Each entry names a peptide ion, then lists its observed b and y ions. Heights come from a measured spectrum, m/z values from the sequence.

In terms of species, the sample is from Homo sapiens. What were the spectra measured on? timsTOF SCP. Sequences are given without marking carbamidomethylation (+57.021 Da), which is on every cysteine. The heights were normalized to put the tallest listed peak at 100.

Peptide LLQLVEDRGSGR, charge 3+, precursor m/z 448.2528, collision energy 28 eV
227.18 / 27 = b2, 232.14 / 13 = y2, 266.65 / 59 = y5^2, 324.16 / 30 = y6^2, 355.23 / 12 = b3
376.19 / 29 = y4, 388.69 / 19 = y7^2, 438.22 / 27 = y8^2, 468.32 / 9 = b4, 494.76 / 83 = y9^2
532.30 / 11 = y5, 556.31 / 8 = b10^2, 558.79 / 100 = y10^2, 615.33 / 45 = y11^2, 647.32 / 17 = y6
988.52 / 8 = y9

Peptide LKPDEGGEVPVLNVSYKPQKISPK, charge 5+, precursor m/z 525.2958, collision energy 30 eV
244.17 / 35 = y2, 331.20 / 58 = y3, 339.24 / 23 = b3, 399.25 / 35 = y7^2, 444.28 / 19 = y4
454.27 / 38 = b4, 463.30 / 100 = y8^2, 511.76 / 30 = b10^2, 561.30 / 34 = b11^2, 572.38 / 28 = y5
588.34 / 45 = y10^2, 637.88 / 25 = y11^2, 640.33 / 15 = b6, 694.90 / 27 = y12^2, 697.35 / 43 = b7
751.44 / 19 = y13^2, 797.49 / 58 = y7, 800.97 / 10 = y14^2, 826.39 / 27 = b8, 925.46 / 29 = b9
925.58 / 6 = y8

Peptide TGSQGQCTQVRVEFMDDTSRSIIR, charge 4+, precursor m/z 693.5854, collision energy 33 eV
246.11 / 39 = b3, 366.23 / 46 = y6^2, 374.17 / 13 = b4, 401.29 / 36 = y3, 416.75 / 98 = y7^2
431.19 / 27 = b5, 474.27 / 100 = y8^2, 488.32 / 56 = y4, 559.25 / 21 = b6, 597.30 / 10 = y10^2
670.84 / 33 = y11^2, 716.34 / 41 = b13^2, 719.28 / 29 = b7, 731.45 / 30 = y6, 735.36 / 58 = y12^2
784.89 / 25 = y13^2

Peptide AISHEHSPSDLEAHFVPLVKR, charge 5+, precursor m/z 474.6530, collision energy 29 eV
303.21 / 75 = y2, 306.71 / 66 = y5^2, 381.68 / 52 = b7^2, 402.28 / 91 = y3, 430.21 / 47 = b8^2
498.31 / 35 = y8^2, 515.37 / 48 = y4, 531.24 / 44 = b10^2, 533.83 / 76 = y9^2, 538.26 / 45 = b5
587.78 / 42 = b11^2, 598.35 / 35 = y10^2, 612.42 / 100 = y5, 675.32 / 37 = b6, 711.49 / 43 = y6
712.41 / 53 = y12^2, 755.92 / 55 = y13^2, 858.56 / 47 = y7

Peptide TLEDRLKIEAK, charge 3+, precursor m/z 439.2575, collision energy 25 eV
218.15 / 21 = y2, 347.19 / 75 = y3, 429.28 / 22 = y7^2, 486.80 / 60 = y8^2, 549.81 / 60 = b9^2
551.32 / 100 = y9^2, 607.86 / 72 = y10^2, 615.31 / 57 = b5

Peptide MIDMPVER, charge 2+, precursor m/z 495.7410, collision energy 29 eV
245.13 / 8 = b2, 304.16 / 25 = y2, 360.16 / 65 = b3, 403.23 / 14 = y3, 500.28 / 100 = y4
631.32 / 45 = y5, 746.35 / 100 = y6, 859.43 / 30 = y7

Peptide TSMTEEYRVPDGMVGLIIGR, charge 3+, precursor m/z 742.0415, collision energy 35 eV
286.20 / 34 = y5^2, 320.13 / 30 = b3, 345.22 / 20 = y3, 421.18 / 41 = b4, 458.31 / 52 = y4
499.72 / 34 = b8^2, 550.22 / 20 = b5, 564.32 / 31 = y11^2, 571.39 / 20 = y5, 613.85 / 30 = y12^2
628.41 / 100 = y6, 655.29 / 7 = b11^2, 691.90 / 41 = y13^2, 727.48 / 37 = y7, 749.32 / 27 = b13^2
773.43 / 27 = y14^2, 837.95 / 47 = y15^2, 858.52 / 13 = y8, 883.91 / 41 = b16^2, 902.47 / 61 = y16^2
915.54 / 32 = y9, 953.00 / 34 = y17^2, 998.42 / 5 = b8, 1018.52 / 46 = y18^2, 1030.57 / 18 = y10
1062.03 / 18 = y19^2, 1097.49 / 18 = b9, 1127.62 / 26 = y11

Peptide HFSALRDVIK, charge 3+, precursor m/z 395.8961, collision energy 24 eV
285.13 / 97 = b2, 414.21 / 92 = b7^2, 443.20 / 72 = b4, 451.28 / 63 = y8^2, 463.75 / 47 = b8^2
520.29 / 71 = b9^2, 556.29 / 14 = b5, 743.48 / 27 = y6, 814.51 / 59 = y7, 926.48 / 100 = b8

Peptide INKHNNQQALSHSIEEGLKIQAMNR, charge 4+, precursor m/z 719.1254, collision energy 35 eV
289.16 / 42 = y2, 310.15 / 50 = y5^2, 356.23 / 9 = b3, 420.20 / 34 = y3, 425.22 / 78 = b7^2
430.74 / 61 = y7^2, 487.28 / 29 = y8^2, 489.25 / 40 = b8^2, 491.24 / 100 = y4, 493.29 / 46 = b4
515.79 / 29 = y9^2, 524.77 / 53 = b9^2, 580.32 / 33 = y10^2, 581.31 / 35 = b10^2, 607.33 / 9 = b5
619.30 / 42 = y5, 644.84 / 45 = y11^2, 701.38 / 38 = y12^2, 721.37 / 33 = b6, 732.38 / 51 = y6
736.87 / 44 = b13^2, 744.90 / 50 = y13^2, 813.43 / 51 = y14^2, 849.43 / 26 = b7, 856.94 / 43 = y15^2
857.93 / 83 = b15^2, 860.48 / 52 = y7, 922.46 / 65 = b16^2, 949.00 / 15 = y17^2, 950.97 / 16 = b17^2
973.56 / 30 = y8, 1007.51 / 46 = b18^2, 1192.13 / 29 = b21^2